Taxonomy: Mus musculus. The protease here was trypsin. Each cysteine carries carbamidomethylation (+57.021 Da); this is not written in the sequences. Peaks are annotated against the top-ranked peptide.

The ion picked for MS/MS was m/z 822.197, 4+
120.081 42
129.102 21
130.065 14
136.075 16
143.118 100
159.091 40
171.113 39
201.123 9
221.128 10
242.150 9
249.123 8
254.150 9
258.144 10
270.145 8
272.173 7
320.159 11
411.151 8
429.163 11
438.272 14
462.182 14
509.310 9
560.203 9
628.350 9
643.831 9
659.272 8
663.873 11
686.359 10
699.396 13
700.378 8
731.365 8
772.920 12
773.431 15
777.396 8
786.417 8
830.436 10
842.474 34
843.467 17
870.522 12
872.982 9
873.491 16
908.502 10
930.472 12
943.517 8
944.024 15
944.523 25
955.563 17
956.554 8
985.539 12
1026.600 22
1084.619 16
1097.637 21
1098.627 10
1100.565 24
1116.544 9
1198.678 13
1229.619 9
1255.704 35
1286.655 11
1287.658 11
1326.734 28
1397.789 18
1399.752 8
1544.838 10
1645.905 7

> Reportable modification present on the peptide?
No modifications to list.

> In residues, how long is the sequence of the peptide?
Number of residues: 32.

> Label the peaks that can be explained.
y3	438.272
y4	509.310
y7	842.474
y8	955.563
y9	1026.600
y10	1097.637
y11	1198.678
y12	1255.704
y12(2+)	628.350
y13	1326.734
y13(2+)	663.873
y14	1397.789
y14(2+)	699.396
y15	1544.838
y15(2+)	772.920
y16	1645.905
y17(2+)	872.982
y18(2+)	908.502
y19(2+)	944.024
b2	171.113
b3	258.144
b11	1100.565
b12	1286.655
b12(2+)	643.831
b13	1399.752
b13(2+)	700.378
y1-H2O	129.102
y21-H2O(2+)	1084.619
a2	143.118
internal LS	201.123
internal TF-CO	221.128
internal AAV	242.150
internal TF	249.123
internal TFA	320.159
imm(F)	120.081
imm(Y)	136.075
imm(W)	159.091
y17(2+)+i	873.491
y19(2+)+i	944.523
b12+i	1287.658

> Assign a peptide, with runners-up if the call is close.
GLSSNSAVRVEWIAAVTFAAGTAALGYLAYKK
Probability: 99%

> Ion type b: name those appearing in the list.
b2, b3, b11, b12 and b13.

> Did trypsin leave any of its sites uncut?
It contains 2, located after R9 and K31.

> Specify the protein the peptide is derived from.
CDGSH iron-sulfur domain-containing protein 1 (Cisd1, Q91WS0), residues 2 to 33.